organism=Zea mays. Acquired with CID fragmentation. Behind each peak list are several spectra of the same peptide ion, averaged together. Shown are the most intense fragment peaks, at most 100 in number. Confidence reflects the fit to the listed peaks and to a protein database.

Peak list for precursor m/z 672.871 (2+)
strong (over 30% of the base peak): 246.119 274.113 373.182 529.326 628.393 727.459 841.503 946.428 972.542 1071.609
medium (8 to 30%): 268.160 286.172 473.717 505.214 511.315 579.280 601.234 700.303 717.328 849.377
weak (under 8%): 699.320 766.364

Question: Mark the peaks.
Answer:
- 529.326: y5
- 972.542: y9
- 841.503: y8
- 628.393: y6
- 274.113: b2
- 1071.609: y10
- 373.182: b3
- 727.459: y7
- 246.119: a2
- 286.172: internal-TIA
- 268.160: internal-TIA-H2O
- 717.328: b6
- 601.234: b5-NH3
- 700.303: b6-NH3
- 511.315: y5-H2O
- 699.320: b6-H2O

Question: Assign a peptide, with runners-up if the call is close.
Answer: SWVMNVVPTIAK (99%)

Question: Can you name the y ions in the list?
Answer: y5, y6, y7, y8, y9 and y10.